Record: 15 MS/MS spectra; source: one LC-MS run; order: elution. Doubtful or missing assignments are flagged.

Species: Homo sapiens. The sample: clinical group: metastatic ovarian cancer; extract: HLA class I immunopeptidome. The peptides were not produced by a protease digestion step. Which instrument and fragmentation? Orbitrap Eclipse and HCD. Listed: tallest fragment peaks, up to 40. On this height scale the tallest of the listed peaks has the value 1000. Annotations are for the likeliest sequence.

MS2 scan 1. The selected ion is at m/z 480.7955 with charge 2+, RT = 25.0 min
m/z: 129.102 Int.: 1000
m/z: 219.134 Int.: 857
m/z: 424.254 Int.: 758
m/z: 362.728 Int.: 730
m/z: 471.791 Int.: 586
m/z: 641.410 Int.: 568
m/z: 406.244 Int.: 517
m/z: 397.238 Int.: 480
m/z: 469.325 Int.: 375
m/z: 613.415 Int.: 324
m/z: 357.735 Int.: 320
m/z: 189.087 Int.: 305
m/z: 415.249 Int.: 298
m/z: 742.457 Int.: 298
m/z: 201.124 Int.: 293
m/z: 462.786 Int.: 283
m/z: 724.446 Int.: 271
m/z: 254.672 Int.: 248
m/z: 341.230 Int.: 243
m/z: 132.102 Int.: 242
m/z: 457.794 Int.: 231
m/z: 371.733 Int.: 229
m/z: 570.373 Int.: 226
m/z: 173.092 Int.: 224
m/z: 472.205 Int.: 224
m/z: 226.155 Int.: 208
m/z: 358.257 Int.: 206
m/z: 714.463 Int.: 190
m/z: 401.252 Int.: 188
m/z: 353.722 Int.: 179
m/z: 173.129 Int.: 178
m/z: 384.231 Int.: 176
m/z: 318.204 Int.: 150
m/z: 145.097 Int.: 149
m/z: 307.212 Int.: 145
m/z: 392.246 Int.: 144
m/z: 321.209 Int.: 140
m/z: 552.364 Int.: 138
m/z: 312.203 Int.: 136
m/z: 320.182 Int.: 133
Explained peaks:
132.102,y1
219.134,y2
320.182,y3
341.230,b3
469.325,b4
570.373,b5
641.410,b6
321.209,b6++
742.457,b7
371.733,b7++
415.249,b8++
201.124,y2-H2O
552.364,b5-H2O
312.203,b6-H2O++
724.446,b7-H2O
362.728,b7-H2O++
406.244,b8-H2O++
613.415,a6
714.463,a7
471.791,parent-H2O++
145.097,int(TA-CO)
173.092,int(TA)
189.087,int(TS)
Likeliest peptide: RALKTATSL
Certainty: almost certain, 99%
Precursor error: +0.1 ppm | Explained intensity: 59% | Order not fixed by the main ion series: R1-L3

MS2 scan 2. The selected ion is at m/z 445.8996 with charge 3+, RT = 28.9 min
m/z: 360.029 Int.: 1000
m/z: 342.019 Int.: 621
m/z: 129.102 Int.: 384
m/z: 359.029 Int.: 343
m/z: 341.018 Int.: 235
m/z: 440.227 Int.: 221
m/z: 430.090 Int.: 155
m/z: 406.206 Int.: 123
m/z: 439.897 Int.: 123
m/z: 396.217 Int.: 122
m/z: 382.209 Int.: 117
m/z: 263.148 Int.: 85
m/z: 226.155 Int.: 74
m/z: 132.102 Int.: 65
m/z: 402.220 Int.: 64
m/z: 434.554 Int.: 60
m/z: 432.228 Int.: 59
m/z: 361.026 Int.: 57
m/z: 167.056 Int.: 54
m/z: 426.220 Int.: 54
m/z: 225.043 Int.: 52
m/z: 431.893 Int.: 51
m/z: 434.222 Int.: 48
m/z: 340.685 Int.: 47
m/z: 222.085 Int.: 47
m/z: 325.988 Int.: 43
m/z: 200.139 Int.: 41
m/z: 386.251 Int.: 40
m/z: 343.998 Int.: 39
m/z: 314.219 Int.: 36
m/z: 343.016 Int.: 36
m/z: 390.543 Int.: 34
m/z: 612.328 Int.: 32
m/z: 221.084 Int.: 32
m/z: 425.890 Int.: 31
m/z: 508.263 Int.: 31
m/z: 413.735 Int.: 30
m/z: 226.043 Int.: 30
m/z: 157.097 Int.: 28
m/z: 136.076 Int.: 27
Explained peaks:
406.206,y5++
263.148,b4++
508.263,b4-NH3
439.897,parent-H2O+++
440.227,parent-NH3+++
136.076,Y immonium
Likeliest peptide: RPRDWYRRM
Certainty: about even, 60%

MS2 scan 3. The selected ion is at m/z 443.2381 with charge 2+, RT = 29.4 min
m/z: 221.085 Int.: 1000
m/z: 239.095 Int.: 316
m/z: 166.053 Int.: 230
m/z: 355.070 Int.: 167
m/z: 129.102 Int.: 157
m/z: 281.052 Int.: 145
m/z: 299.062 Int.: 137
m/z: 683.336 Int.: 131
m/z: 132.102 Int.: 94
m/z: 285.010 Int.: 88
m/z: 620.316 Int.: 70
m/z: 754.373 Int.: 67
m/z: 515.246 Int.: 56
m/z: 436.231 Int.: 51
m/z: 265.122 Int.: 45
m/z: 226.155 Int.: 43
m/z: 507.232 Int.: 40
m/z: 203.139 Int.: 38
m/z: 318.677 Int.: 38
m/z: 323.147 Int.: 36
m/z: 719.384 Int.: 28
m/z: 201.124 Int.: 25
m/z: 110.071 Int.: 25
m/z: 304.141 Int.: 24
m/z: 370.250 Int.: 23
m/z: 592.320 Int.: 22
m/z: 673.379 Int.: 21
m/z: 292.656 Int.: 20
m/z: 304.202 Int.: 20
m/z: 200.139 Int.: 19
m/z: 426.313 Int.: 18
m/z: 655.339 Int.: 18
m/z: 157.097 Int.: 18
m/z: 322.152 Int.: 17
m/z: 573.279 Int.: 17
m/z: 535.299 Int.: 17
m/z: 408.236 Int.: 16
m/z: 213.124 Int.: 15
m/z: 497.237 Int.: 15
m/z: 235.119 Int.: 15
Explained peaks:
132.102,y1
203.139,y2
226.155,b2
515.246,b5
683.336,b7
754.373,b8
497.237,b5-H2O
655.339,a7
Likeliest peptide: KPSDSPAAL
Certainty: highly likely, 90%
Precursor error: +1.5 ppm | Explained intensity: 14% | Order not fixed by the main ion series: K1-P2, S3-S5, P6-A7
Looks chimeric with: SPHGGALVM(+15.99)/2 at m/z 442.72, with y1 166.053, y2 265.122, b3 322.152, b6 507.232, b7 620.316, b8 719.384

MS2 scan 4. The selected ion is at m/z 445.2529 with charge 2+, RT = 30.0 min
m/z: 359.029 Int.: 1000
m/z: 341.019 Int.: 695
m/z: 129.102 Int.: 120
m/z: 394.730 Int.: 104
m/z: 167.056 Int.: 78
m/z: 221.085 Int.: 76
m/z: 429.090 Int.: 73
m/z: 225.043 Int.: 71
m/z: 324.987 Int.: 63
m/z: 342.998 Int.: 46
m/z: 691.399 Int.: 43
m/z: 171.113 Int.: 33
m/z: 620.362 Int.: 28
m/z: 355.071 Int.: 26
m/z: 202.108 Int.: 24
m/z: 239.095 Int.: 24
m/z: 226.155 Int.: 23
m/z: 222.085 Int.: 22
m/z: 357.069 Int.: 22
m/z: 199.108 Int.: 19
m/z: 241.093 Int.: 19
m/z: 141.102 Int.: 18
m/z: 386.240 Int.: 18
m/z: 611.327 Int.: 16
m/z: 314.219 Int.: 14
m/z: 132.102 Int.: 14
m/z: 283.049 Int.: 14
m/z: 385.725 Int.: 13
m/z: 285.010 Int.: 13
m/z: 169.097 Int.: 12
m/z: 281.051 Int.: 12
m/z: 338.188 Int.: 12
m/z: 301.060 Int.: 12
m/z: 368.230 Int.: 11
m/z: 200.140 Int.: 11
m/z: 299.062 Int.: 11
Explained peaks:
132.102,y1
620.362,y6
691.399,y7
394.730,y8++
199.108,b2
385.725,y8-H2O++
171.113,a2
Likeliest peptide: TPASKVSSL
Certainty: highly likely, 90%
Precursor error: -0.4 ppm | Explained intensity: 9% | Order not fixed by the main ion series: S4-S8

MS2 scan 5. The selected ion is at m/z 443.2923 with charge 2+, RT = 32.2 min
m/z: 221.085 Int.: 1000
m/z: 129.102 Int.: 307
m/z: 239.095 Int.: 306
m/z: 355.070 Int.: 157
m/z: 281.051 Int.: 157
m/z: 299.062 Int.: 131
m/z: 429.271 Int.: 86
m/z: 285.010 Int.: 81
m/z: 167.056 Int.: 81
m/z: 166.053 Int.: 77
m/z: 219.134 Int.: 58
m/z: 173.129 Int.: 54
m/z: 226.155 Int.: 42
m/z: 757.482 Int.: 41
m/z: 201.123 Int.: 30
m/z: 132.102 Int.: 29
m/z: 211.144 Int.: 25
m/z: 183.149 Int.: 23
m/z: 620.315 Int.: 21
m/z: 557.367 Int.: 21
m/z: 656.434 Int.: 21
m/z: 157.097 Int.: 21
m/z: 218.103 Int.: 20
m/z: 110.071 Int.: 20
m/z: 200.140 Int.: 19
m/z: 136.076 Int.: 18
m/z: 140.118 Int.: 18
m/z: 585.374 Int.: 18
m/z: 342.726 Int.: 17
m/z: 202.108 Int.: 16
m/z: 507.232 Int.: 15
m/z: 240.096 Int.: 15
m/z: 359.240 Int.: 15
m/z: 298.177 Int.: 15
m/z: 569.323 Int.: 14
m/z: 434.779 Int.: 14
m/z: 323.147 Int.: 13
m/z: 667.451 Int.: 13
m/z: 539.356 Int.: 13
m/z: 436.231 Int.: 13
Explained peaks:
132.102,y1
219.134,y2
429.271,y4
557.367,y5
656.434,y6
757.482,y7
667.451,b6
201.123,y2-H2O
539.356,y5-H2O
434.779,parent-NH3++
Likeliest peptide: KTVKPLSL
Certainty: highly likely, 90%
Precursor error: +0.6 ppm | Explained intensity: 11% | Order not fixed by the main ion series: P5-L6

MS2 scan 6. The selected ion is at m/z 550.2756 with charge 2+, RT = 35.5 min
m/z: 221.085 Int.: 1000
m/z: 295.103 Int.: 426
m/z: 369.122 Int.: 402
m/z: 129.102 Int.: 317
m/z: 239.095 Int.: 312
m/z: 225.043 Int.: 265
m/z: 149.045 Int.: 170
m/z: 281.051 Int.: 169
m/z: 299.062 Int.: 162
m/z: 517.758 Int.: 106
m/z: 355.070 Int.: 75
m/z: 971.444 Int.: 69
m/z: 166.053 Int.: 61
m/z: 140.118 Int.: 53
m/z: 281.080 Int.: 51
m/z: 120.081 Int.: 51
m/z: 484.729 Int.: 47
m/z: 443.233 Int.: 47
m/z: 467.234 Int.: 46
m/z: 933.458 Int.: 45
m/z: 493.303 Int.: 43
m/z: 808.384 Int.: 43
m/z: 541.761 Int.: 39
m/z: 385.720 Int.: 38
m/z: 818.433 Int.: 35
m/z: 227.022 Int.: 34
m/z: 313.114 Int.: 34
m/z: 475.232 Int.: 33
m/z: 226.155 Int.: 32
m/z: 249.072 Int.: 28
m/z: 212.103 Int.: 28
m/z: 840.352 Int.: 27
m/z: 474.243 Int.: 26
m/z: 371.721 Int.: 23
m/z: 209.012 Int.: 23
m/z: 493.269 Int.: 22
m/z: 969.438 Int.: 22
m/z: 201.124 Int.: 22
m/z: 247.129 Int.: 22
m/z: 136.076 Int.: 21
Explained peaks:
247.129,y2
808.384,y7
971.444,y8
484.729,b8++
541.761,parent-NH3++
120.081,F immonium
136.076,Y immonium
Likeliest peptide: KYGKDFNDI
Certainty: highly likely, 90%
Precursor error: +1.9 ppm | Explained intensity: 7% | Order not fixed by the main ion series: G3-N7

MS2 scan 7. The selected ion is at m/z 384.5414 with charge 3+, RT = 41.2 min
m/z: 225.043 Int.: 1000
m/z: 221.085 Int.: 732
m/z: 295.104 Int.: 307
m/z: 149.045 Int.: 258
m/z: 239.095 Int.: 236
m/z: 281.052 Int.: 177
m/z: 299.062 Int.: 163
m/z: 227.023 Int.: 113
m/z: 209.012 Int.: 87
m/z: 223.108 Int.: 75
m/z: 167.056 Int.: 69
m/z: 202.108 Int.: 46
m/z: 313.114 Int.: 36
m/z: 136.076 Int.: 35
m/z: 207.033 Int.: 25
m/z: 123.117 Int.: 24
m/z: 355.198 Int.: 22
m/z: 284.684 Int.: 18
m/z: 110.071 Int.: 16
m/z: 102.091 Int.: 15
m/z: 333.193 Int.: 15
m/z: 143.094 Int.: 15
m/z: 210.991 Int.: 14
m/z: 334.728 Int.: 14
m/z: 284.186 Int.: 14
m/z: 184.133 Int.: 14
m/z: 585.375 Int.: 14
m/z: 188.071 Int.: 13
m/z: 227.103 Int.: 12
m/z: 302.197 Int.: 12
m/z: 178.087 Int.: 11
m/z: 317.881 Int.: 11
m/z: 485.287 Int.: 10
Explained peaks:
333.193,y2
223.108,a2
136.076,Y immonium
Likeliest peptide: SYITKPEKW
Certainty: about even, 60%

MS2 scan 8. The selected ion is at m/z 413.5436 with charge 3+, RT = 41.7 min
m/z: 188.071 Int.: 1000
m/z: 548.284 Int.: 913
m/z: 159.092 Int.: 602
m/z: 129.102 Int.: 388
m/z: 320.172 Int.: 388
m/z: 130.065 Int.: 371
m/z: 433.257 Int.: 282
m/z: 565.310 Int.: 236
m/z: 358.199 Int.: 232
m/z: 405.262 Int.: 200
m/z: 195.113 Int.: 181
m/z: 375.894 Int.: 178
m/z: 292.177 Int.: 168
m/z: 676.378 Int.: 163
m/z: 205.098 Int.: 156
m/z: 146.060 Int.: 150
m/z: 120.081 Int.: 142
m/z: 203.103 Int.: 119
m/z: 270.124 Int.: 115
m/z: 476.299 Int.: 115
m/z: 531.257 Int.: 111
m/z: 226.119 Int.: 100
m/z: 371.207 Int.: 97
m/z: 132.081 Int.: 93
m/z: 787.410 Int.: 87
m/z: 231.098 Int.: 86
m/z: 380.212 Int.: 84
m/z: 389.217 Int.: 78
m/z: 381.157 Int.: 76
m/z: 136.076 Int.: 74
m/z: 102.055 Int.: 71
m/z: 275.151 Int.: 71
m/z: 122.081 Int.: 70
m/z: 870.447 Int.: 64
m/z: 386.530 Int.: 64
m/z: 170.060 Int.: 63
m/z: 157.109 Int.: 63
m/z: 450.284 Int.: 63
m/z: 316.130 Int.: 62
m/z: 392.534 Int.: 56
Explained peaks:
205.098,y1
320.172,b2
433.257,b3
548.284,b4
676.378,b5
389.217,b6++
316.130,y2-NH3
531.257,b4-NH3
380.212,b6-H2O++
292.177,a2
405.262,a3
203.103,int(TE-CO)
231.098,int(TE)
102.055,E immonium
136.076,Y immonium
159.092,W immonium
Likeliest peptide: RYLDKTEQW
Certainty: almost certain, 99%
Precursor error: -0.1 ppm | Explained intensity: 47% | Order not fixed by the main ion series: R1-Y2, E7-Q8

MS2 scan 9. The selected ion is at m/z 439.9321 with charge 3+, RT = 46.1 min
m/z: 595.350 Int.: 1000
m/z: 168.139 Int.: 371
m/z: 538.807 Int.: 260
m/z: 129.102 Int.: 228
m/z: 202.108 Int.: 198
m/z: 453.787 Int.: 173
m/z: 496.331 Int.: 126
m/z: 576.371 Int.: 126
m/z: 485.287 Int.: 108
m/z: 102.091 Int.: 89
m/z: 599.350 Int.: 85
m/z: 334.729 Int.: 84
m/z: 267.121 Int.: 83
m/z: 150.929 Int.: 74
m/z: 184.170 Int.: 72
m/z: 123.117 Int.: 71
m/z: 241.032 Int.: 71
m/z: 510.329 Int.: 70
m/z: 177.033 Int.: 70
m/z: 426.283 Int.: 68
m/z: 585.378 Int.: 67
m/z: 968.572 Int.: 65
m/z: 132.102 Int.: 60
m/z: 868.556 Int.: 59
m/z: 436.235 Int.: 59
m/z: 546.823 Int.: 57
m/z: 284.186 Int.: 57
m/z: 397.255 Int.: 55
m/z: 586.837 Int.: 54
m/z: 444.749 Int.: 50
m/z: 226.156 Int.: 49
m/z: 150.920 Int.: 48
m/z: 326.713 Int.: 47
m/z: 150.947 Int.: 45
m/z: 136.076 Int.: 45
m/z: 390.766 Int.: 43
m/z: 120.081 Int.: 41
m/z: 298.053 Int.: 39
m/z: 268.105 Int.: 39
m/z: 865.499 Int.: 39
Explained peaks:
132.102,y1
865.499,y7
546.823,y9++
595.350,y10++
226.156,b2
586.837,y10-NH3++
136.076,Y immonium
Likeliest peptide: KPARMLYRVAL
Certainty: highly likely, 90%
Precursor error: -0.5 ppm | Explained intensity: 29% | Order not fixed by the main ion series: A3-R4, M5-A10

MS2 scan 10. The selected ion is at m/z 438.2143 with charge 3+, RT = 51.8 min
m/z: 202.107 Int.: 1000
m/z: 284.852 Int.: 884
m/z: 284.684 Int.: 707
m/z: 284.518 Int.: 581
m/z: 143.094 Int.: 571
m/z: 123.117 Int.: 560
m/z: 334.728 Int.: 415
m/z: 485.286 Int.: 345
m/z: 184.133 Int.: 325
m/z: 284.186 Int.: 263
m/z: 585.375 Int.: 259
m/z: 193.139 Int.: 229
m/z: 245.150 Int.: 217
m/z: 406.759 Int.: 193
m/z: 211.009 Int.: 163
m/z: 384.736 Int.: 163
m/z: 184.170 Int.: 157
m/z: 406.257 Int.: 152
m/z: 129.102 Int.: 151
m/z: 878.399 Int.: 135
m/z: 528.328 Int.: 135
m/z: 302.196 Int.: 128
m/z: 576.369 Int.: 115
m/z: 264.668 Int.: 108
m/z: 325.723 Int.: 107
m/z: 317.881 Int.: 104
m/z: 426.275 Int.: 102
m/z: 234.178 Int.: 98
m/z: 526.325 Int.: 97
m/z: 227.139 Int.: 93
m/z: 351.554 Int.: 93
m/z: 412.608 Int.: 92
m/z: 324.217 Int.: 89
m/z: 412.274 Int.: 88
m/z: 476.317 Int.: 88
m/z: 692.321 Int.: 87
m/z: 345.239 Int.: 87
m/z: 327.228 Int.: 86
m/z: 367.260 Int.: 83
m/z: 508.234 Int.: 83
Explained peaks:
692.321,y6
878.399,y7
508.234,y8++
Likeliest peptide: SPIHWSDRDSL
Certainty: highly likely, 90%
Precursor error: +0.2 ppm | Explained intensity: 3% | Order not fixed by the main ion series: S1-I3, S6-L11

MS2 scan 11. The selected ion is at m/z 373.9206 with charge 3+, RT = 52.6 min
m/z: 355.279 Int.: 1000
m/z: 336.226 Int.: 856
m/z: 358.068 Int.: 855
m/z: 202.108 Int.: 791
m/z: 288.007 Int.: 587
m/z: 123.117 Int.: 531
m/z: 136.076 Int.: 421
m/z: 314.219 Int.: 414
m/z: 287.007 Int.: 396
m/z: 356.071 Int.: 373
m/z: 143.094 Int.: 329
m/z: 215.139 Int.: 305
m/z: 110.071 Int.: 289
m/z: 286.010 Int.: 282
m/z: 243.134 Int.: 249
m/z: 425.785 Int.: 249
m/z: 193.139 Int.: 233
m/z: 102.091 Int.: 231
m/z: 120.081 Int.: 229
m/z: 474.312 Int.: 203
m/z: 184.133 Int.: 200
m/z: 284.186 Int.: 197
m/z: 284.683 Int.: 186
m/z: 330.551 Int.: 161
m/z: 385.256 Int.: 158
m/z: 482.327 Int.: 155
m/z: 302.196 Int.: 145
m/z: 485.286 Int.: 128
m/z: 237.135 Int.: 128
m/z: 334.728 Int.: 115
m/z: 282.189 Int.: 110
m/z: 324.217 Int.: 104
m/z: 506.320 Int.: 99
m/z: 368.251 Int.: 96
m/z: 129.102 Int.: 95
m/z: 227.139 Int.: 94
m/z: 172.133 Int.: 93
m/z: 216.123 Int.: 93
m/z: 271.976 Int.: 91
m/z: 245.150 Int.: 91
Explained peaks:
385.256,y3
482.327,y8++
368.251,b6++
237.135,b2-NH3
506.320,b4-NH3
Likeliest peptide: RPRLVLPRL
Certainty: highly likely, 90%
Precursor error: -0.1 ppm | Explained intensity: 6% | Order not fixed by the main ion series: P2-L6, P7-L9

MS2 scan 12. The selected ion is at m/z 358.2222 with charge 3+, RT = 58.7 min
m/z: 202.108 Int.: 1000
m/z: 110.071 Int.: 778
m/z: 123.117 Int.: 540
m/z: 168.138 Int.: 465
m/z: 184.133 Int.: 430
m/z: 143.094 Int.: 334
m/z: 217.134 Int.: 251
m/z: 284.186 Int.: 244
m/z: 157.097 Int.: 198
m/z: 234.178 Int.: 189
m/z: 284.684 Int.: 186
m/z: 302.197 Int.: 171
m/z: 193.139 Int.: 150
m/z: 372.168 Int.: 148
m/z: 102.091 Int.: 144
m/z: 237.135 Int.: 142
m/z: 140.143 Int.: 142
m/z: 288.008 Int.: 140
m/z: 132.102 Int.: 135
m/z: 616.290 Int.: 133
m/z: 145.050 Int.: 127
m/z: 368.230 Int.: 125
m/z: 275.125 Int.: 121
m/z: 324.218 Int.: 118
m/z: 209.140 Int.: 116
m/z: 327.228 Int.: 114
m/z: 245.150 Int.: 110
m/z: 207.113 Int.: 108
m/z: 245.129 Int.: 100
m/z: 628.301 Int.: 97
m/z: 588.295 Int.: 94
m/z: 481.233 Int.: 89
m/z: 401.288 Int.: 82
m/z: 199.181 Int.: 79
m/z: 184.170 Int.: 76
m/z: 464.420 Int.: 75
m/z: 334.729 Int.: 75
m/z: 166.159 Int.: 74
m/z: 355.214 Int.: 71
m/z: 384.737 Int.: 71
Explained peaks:
132.102,y1
401.288,y3
355.214,b3-H2O
Likeliest peptide: KPFAEVRIL
Certainty: more likely than not, 75%

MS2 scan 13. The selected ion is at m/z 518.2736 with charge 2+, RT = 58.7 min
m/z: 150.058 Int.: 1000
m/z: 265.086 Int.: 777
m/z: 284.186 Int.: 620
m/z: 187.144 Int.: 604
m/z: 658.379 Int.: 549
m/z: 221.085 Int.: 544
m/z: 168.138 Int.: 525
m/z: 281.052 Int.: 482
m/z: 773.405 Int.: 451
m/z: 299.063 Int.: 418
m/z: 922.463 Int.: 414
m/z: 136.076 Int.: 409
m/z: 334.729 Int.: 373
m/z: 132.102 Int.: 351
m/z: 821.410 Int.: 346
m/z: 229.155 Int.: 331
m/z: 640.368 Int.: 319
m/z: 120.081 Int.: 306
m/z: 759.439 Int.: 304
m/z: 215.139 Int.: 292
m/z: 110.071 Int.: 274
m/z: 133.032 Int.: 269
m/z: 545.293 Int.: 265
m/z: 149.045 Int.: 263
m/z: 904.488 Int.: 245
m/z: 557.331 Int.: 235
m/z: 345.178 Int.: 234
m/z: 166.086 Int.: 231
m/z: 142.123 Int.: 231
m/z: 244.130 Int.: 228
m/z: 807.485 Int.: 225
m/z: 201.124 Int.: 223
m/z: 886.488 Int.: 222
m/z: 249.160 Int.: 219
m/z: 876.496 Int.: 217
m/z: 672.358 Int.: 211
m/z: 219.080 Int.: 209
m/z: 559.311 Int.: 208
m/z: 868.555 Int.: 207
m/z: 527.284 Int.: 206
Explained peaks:
150.058,y1
265.086,y2
821.410,y7
922.463,y8
215.139,b2
559.311,b5
658.379,b6
886.488,b8
345.178,y6-NH3++
640.368,b6-H2O
187.144,a2
Likeliest peptide: ITDKTVLDM
Certainty: almost certain, 99%
Precursor error: +0.8 ppm | Explained intensity: 35% | Order not fixed by the main ion series: D3-T5

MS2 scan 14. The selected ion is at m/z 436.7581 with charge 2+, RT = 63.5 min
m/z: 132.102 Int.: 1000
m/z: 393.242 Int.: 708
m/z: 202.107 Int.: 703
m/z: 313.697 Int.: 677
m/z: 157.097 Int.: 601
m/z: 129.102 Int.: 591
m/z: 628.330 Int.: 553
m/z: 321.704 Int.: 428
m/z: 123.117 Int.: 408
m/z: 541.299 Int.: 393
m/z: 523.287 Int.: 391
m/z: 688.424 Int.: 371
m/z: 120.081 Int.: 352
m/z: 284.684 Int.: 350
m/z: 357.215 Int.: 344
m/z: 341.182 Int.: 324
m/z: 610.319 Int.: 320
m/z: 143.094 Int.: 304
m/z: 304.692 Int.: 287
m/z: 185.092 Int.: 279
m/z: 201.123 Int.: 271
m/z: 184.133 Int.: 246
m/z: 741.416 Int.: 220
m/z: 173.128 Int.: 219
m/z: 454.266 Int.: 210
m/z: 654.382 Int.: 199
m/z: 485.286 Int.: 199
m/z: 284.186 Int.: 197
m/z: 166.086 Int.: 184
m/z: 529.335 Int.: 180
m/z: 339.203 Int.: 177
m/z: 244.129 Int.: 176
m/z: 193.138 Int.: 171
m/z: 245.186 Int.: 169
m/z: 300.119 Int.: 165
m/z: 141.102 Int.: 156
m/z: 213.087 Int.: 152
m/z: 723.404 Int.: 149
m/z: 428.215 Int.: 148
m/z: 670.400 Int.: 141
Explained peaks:
132.102,y1
245.186,y2
688.424,y6
393.242,y7++
185.092,b2
300.119,b3
428.215,b4
541.299,b5
628.330,b6
741.416,b7
523.287,b5-H2O
610.319,b6-H2O
723.404,b7-H2O
157.097,a2
173.128,int(LS-CO)
201.123,int(LS)
213.087,int(PD)
244.129,int(DK)
341.182,int(PDK)
357.215,int(DKL)
454.266,int(PDKL)
654.382,int(PDKLSL)
Likeliest peptide: SPDKLSLL
Certainty: almost certain, 99%
Precursor error: +0.2 ppm | Explained intensity: 56% | Order not fixed by the main ion series: none

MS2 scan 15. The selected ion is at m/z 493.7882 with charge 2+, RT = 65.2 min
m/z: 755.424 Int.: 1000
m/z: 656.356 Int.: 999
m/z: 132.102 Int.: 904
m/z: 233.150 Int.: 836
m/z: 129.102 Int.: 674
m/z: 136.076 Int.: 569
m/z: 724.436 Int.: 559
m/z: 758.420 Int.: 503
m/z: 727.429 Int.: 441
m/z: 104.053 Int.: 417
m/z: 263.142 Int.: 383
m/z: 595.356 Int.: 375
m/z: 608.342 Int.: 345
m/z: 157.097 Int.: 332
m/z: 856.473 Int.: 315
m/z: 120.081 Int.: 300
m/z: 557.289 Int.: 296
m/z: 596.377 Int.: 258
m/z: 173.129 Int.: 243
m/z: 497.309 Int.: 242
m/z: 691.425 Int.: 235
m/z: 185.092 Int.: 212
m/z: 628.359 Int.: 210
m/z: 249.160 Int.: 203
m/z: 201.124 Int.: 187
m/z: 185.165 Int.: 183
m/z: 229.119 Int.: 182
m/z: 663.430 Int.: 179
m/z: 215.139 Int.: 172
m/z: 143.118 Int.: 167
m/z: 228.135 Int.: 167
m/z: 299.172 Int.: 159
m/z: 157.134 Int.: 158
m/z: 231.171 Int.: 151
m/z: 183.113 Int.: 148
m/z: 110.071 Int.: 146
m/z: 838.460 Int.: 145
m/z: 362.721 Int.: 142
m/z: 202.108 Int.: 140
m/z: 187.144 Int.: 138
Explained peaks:
132.102,y1
263.142,y2
185.092,b2
497.309,b5
249.160,b5++
596.377,b6
724.436,b7
362.721,b7++
157.097,a2
299.172,int(AVQ)
104.053,M immonium
Likeliest peptide: SPLKAVQML
Certainty: almost certain, 99%
Precursor error: -1.2 ppm | Explained intensity: 28% | Order not fixed by the main ion series: S1-P2, L3-A5